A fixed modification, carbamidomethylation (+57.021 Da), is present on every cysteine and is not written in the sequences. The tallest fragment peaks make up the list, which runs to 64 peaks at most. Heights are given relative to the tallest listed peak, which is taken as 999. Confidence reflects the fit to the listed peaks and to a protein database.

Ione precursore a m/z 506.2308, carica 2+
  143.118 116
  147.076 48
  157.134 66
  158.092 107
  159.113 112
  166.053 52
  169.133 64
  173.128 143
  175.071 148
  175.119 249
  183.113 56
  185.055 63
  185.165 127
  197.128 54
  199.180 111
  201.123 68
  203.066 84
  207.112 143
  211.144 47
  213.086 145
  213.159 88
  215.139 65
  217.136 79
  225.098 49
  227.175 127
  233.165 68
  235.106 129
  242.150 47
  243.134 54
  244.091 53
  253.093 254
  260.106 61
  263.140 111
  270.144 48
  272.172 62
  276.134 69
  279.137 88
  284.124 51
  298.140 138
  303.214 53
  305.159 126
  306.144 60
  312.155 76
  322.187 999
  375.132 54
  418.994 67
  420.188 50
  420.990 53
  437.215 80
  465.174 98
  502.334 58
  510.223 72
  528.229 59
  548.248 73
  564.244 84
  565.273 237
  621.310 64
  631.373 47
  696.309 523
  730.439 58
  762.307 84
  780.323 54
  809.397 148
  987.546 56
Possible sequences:
#1 DSIMQDFR (99%)
Chemical formula: C42H66N12O15S
Precursor mass error: -2.1 ppm
Intensity explained: 50%
Bond coverage: 6 of 7
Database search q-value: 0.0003
Protein: RNA helicase (MMYC01_209436, A0A175VS02)
Protein positions: 305-312
Measured neutral mass: 1010.447 Da
Order not shown by the fragments: D1-S2
Annotation: y2 at 322.19, y5 at 696.31, y1 at 175.12, y4 at 565.27, a2 at 175.07, y6 at 809.40, internal SI-28 at 173.13, b3-18 at 298.14, y2-17 at 305.16, y1-17 at 158.09, b2 at 203.07, y3 at 437.22, y4-17 at 548.25, internal SI at 201.12, b2-18 at 185.06, internal MQ at 260.11, internal SI-18 at 183.11, internal MQD at 375.13, internal QD at 244.09, y3-17 at 420.19

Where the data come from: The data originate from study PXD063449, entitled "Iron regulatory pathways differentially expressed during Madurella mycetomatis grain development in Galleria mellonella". Species: Madurella mycetomatis. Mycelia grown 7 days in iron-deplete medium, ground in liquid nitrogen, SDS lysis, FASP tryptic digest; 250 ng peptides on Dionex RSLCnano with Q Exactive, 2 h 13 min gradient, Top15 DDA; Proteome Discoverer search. Conditions of this sample: strain: MM55; material: mycelia; treatment: iron limitation; time: 7 days; medium: iron-deplete yeast nitrogen base with glucose and glutamine, pH 6.5; extract: SDS lysate, FASP tryptic digest. Digest: trypsin. Instrument used: Q Exactive. Fragmentation used: HCD.